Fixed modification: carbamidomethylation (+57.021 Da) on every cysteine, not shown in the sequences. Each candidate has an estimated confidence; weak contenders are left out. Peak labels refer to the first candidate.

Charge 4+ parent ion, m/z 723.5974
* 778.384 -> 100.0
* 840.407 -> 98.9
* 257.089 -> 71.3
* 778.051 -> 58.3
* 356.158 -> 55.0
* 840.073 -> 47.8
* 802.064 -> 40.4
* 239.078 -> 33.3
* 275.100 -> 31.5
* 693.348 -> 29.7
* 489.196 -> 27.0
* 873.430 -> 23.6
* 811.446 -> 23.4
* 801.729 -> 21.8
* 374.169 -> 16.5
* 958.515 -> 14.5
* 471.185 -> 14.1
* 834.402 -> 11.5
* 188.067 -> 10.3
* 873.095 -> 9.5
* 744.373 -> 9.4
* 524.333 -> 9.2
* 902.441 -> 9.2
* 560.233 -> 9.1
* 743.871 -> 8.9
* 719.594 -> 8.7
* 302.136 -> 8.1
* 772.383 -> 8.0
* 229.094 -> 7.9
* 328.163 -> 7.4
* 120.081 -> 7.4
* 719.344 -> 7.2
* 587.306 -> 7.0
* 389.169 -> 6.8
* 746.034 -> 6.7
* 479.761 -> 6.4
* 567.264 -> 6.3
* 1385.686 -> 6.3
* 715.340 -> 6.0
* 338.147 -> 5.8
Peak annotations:
mz,ion
120.081,imm. F
188.067,b2
257.089,b3-H2O
275.100,b3
302.136,SVD internal
356.158,b4-H2O
374.169,b4
389.169,SSVD internal
471.185,b5-H2O
479.761,y8++
489.196,b5
524.333,y4
560.233,b6
587.306,y10++
693.348,y12++
719.344,prec-NH3++++
719.594,prec-NH3++++ 13C
743.871,y13++
744.373,y13++ 13C
778.051,y20+++
778.384,y20+++ 13C
801.729,y21+++
802.064,y21+++ 13C
811.446,y7
840.073,y22+++
840.407,y22+++ 13C
873.095,y23+++
873.430,y23+++ 13C
958.515,y8
1385.686,y12
First choice: (carb)-GSSVDAPPRPCHTTPDSQFGTEHVLR (very likely)
Modified residues: carbamylation on the N-terminus | Monoisotopic mass: 2890.3417 Da | From protein: Extended synaptotagmin-1 (ESYT1, Q9BSJ8) | Taxon: Homo sapiens

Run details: The analysed material came from Homo sapiens. Sample conditions: clinical group: histologically normal; time: adult; material: CD4+ T cells; extract: basic reversed-phase peptide fractionation; method: basic reversed-phase fractionation, LTQ Orbitrap Velos; fraction: 01. Proteins were proteolysed with trypsin. Which fragmentation method? HCD.